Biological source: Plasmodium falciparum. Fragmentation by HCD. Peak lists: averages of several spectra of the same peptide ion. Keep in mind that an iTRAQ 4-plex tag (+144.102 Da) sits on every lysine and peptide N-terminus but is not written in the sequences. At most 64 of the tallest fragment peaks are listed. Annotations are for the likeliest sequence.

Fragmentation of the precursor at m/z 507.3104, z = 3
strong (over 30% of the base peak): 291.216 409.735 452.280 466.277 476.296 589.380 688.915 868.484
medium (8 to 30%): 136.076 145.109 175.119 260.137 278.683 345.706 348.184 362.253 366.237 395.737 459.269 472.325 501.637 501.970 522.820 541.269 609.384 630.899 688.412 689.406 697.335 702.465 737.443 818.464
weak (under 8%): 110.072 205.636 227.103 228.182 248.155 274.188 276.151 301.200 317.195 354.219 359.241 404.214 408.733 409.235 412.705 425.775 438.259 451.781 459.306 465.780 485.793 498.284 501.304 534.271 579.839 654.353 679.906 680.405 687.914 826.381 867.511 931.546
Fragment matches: [(291.216, "y1"), (362.253, "y2"), (476.296, "y3"), (589.380, "y4"), (702.465, "y5"), (630.899, "y9 2+"), (260.137, "b1"), (317.195, "b3 2+"), (345.706, "b4 2+"), (818.464, "b5"), (409.735, "b5 2+"), (931.546, "b6"), (466.277, "b6 2+"), (522.820, "b7 2+"), (579.839, "b8 2+"), (274.188, "y1-NH3"), (459.269, "y3-NH3"), (501.304, "p-H2O 3+"), (501.637, "p-NH3 3+"), (145.109, "whole tag"), (501.970, "p-NH3 3+ 13C")]
Sequence: DTKGQILNAK
Assignment confidence: 0.99
Modifications: only the fixed ones; Molecular formula: C58[13C]9H118N17[15N]3O19; Calculated monoisotopic mass: 1518.9095 Da; From protein: Glideosome-associated protein 50 (GAP50, Q8I2X3); Organism: Plasmodium falciparum